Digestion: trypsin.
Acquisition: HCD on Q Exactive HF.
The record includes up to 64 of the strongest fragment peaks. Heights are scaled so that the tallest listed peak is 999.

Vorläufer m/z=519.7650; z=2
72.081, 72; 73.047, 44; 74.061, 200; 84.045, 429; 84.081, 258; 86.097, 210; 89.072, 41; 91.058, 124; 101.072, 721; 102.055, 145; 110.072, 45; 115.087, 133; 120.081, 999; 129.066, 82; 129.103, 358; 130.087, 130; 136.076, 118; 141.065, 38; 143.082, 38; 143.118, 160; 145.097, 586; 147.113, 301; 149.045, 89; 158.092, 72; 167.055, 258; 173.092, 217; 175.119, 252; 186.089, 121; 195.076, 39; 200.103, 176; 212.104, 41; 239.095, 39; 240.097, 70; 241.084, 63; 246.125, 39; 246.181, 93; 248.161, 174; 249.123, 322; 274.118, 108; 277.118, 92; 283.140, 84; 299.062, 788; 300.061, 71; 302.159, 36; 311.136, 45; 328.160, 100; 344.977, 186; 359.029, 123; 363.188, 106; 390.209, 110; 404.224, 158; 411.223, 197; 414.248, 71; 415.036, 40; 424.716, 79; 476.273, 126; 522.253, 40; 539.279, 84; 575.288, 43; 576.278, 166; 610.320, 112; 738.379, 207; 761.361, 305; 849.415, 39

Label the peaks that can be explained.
{"y1": 147.113, "y2": 248.161, "y3": 411.223, "y4": 539.279, "y5": 610.320, "y7": 738.379, "b2": 173.092, "y1-H2O": 129.103, "y1-NH3": 130.087, "y4-NH3": 522.253, "y8-NH3": 849.415, "y8-H2O++": 424.716, "b3-H2O": 283.140, "a1": 74.061, "a2": 145.097, "internal-GAA": 200.103, "internal-AQGA": 328.160, "immonium Q-NH3": 84.045, "immonium K-NH3": 84.081, "immonium Q": 101.072, "immonium Y": 136.076}

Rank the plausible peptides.
TAQGAAQYTK [99%]